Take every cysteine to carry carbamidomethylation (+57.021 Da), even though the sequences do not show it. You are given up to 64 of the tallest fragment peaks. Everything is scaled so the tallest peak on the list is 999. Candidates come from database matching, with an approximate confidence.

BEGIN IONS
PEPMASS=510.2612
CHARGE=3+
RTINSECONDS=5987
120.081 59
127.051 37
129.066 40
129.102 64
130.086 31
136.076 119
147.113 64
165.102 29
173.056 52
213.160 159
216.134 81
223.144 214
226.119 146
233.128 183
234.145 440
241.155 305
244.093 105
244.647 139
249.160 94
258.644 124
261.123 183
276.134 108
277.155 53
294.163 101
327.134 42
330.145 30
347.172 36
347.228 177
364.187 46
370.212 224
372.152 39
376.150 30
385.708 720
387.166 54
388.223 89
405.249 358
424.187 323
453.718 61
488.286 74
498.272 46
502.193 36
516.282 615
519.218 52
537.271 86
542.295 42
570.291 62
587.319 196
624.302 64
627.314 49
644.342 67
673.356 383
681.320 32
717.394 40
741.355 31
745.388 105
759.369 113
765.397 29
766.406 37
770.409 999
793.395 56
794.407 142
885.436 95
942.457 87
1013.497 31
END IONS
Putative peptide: (+26)-LTFQAGDPYYISK
ID confidence: 85%
Mods: an acetaldehyde adduct on the N-terminus; Calculated mass: 1527.7609 Da; Backbone bonds with an ion: 10 of 12; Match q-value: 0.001; Protein match: DNA (cytosine-5)-methyltransferase 3A (DNMT3A, Q9Y6K1); Taxon: Homo sapiens; Neutral mass: 1527.762 Da
Interpreted peaks: 147.113 (y(1)) | 234.145 (y(2)) | 347.228 (y(3)) | 673.356 (y(5)) | 770.409 (y(6)) | 385.708 (y(6)++) | 885.436 (y(7)) | 942.457 (y(8)) | 1013.497 (y(9)) | 241.155 (b(2)) | 388.223 (b(3)) | 516.282 (b(4)) | 587.319 (b(5)) | 644.342 (b(6)) | 759.369 (b(7)) | 129.102 (y(1)-H2O) | 130.086 (y(1)-NH3) | 216.134 (y(2)-H2O) | 223.144 (b(2)-H2O) | 370.212 (b(3)-H2O) | 498.272 (b(4)-H2O) | 570.291 (b(5)-NH3) | 627.314 (b(6)-NH3) | 741.355 (b(7)-H2O) | 213.160 (a(2)) | 488.286 (a(4)) | 129.066 (int(AG)) | 173.056 (int(GD)) | 233.128 (int(PY-CO)) | 244.093 (int(AGD)) | 249.160 (int(YI-CO)) | 261.123 (int(PY)) | 276.134 (int(FQ)) | 277.155 (int(YI)) | 327.134 (int(YY)) | 347.172 (int(FQA)) | 364.187 (int(YIS)) | 372.152 (int(QAGD)) | 376.150 (int(DPY)) | 424.187 (int(PYY)) | 537.271 (int(PYYI)) | 624.302 (int(PYYIS)) | 120.081 (Imm-F) | 136.076 (Imm-Y)

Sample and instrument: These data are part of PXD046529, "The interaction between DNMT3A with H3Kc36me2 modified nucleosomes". The specimen is from Homo sapiens. Sample details: material: recombinant DNMT3A1 (1-427) in complex with H3Kc36me2 nucleosomes; treatment: EDC/sulfo-NHS cross-linking; extract: gel bands above DNMT3A1 1-427, tryptic digest. The digest was prepared with trypsin. Recorded on Orbitrap Fusion Lumos.